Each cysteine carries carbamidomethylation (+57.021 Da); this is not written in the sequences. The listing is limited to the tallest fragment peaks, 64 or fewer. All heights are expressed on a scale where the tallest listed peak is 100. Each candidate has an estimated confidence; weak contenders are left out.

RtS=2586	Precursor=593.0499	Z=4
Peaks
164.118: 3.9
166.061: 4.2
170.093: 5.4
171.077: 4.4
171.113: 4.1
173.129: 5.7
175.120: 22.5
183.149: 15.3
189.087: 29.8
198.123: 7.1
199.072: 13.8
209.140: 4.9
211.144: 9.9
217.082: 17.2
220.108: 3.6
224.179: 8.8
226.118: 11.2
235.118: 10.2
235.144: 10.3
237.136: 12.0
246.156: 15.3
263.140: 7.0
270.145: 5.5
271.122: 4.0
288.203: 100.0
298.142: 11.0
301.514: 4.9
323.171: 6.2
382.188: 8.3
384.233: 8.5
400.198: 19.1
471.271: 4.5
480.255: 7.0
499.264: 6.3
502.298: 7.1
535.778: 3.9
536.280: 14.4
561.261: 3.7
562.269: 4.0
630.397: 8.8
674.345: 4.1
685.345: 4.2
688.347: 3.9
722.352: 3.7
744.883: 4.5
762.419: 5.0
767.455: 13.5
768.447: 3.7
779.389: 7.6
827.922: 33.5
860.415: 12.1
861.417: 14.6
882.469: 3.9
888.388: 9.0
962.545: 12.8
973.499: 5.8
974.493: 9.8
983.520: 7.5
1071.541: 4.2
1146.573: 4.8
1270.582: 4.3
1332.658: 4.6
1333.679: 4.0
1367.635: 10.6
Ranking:
1) DTVYVHPPQWYTDHKVDLR, 99%
Modifications: none | Elemental formula: C109H157N29O31 | Error: +4.4 ppm | Bond coverage: 13 of 18 | Residues whose order the peaks leave open: D1-T2, Y4-H6, P8-Q9, V16-D17
Peak assignments: 175.12 y1; 189.09 a2; 198.12 internal-PQ-CO; 199.07 b2-H2O; 209.14 internal-VH-CO; 217.08 b2; 226.12 internal-PQ; 235.12 internal-HP; 235.14 internal-VY-CO; 237.14 internal-VH; 263.14 internal-VY; 288.20 y2; 298.14 b3-H2O; 323.17 internal-PPQ; 384.23 y6^2+; 400.20 internal-YVH; 480.26 internal-DHKV; 499.26 internal-VYVH; 502.30 y4; 630.40 y5; 685.35 y16^3+; 722.35 y11-NH3^2+; 767.46 y6; 779.39 y12^2+; 827.92 y13^2+; 882.47 y7; 983.52 y8; 1146.57 y9; 1332.66 y10

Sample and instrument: Sample species: Streptomyces peucetius subsp. caesius. Peptides were generated by digestion with trypsin. MS/MS on Q Exactive HF, fragmentation by HCD.